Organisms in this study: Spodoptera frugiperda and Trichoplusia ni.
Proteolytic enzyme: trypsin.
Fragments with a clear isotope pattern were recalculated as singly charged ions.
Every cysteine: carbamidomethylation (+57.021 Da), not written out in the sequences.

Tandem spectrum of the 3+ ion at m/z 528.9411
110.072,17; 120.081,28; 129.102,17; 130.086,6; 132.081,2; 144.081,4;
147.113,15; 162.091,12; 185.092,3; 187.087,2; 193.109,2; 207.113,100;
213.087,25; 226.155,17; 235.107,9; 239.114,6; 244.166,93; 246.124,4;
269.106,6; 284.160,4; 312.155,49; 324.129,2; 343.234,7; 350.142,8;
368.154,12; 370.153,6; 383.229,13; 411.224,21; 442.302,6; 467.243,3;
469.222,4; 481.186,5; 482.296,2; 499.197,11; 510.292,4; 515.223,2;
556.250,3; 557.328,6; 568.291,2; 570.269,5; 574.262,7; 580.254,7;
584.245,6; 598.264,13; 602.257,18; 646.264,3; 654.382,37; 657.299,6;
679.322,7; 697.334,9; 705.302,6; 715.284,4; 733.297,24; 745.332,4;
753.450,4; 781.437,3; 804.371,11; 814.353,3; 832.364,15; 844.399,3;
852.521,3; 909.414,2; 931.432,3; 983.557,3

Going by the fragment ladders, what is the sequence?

Precursor m/z 528.9411, charge 3+, neutral mass 1583.801 Da.

Starting from water plus a proton (19.018), the y series reads from the C-terminus:
y1 147.113: +128.095 = K
y2 244.166: +97.053 = P
y3 343.234: +99.068 = V
y4 442.302: +99.068 = V
y5 557.328: +115.026 = D
y6 654.382: +97.054 = P
y7 753.450: +99.068 = V
y8 852.521: +99.071 = V
y9 983.557: +131.036 = M
Difference between MH+ and the last y ion: 601.25 = a stretch that the mass alone does not identify

b series, read from the N-terminus, beginning at a proton (1.007):
b2 235.107: +234.100 = a gap consistent with A + Y, or F + S, or H + P
b? 602.257: +367.150 = a stretch that the mass alone does not identify
b? 733.297: +131.040 = M
b? 832.364: +99.067 = V
b? 931.432: +99.068 = V

From these steps alone: <gap 234.100><gap 367.150>MVVPDVVPK.

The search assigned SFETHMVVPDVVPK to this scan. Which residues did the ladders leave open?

234.100 = SF (calculated 234.100)
367.150 = ETH (calculated 367.149)
Calculated mass 1583.802 Da; observed 1583.801 Da.

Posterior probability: 99%
Peaks accounted for: 110.072 (imm. H), 120.081 (imm. F), 129.102 (y_1-H2O), 130.086 (y_1-NH3), 147.113 (y_1), 185.092 (internal PD-CO), 207.113 (a_2), 213.087 (internal PD), 226.155 (y_2-H2O), 235.107 (b_2), 239.114 (internal TH), 244.166 (y_2), 269.106 (internal HM), 312.155 (internal VPD), 343.234 (y_3), 368.154 (internal ETH), 370.153 (internal THM), 411.224 (internal VVPD), 442.302 (y_4), 467.243 (internal HMVV), 469.222 (internal THMV), 499.197 (internal ETHM), 515.223 (internal FETH), 557.328 (y_5), 574.262 (a_5), 584.245 (b_5-H2O), 602.257 (b_5), 654.382 (y_6), 705.302 (a_6), 715.284 (b_6-H2O), 733.297 (b_6), 753.450 (y_7), 804.371 (a_7), 814.353 (b_7-H2O), 832.364 (b_7), 852.521 (y_8), 931.432 (b_8), 983.557 (y_9)